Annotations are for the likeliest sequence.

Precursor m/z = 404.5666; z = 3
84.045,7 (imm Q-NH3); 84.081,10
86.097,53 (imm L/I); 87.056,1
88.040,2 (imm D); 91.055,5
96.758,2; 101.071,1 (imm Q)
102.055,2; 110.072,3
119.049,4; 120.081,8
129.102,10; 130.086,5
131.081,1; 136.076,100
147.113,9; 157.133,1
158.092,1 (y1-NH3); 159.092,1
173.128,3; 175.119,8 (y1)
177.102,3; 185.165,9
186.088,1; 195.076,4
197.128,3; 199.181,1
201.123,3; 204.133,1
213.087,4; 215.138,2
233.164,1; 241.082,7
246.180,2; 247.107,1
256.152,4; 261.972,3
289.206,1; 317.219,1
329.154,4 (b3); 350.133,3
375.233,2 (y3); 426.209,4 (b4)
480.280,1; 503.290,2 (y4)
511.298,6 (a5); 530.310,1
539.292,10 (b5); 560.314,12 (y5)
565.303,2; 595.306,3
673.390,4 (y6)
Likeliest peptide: GRDPIIGQSIR 0.99
Formula: C51H90N18O16 | Precursor mass error: -0.2 ppm | Intensity explained: 34% | Backbone bonds with an ion: 7 of 10 | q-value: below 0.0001 | Source protein: Transcription elongation factor SPT5 (TRIADDRAFT_32870, B3SBS3) | Neutral mass: 1210.678 Da | Order not shown by the fragments: G1-D3, S9-I10

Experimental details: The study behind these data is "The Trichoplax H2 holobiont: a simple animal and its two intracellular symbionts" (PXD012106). Species: Trichoplax sp. H2. Sample details: material: whole animals. The protease used was trypsin. For these measurements the instrument was Q Exactive and fragmentation was done by HCD.